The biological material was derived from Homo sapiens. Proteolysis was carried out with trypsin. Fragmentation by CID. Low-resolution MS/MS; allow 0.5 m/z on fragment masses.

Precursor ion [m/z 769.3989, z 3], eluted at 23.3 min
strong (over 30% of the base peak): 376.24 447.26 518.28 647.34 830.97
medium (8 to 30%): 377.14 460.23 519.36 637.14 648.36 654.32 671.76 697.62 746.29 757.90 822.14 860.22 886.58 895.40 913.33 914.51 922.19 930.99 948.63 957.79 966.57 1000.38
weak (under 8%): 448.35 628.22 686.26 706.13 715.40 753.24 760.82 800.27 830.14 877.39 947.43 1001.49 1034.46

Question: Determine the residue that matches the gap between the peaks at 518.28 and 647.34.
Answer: The peaks are 129.06 apart, matching glutamate (E) with residue mass 129.04.

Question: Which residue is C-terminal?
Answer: Lysine, symbol K.

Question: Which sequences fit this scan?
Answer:
1) (tmt)-ETPENLSNGTSSNVEAAK(tmt)	99%

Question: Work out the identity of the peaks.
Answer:
y1+	376.24
y2+	447.26
y3+	518.28
y4+	647.34
y5+	746.29
y7+	947.43
y8+	1034.46
y11++	654.32
y12++	697.62
b2+	460.23
b4+	686.26
b5+	800.27
b6+	913.33
b7+	1000.38
b10++	637.14
b6-H2O+ or b15++	895.40
y1+ iso1	377.14
y2+ iso1	448.35
y3+ iso1	519.36
y4+ iso1	648.36
b6+ iso1	914.51
b7+ iso1	1001.49

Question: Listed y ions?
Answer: y1, y2, y3, y4, y5, y7, y8, y11 and y12.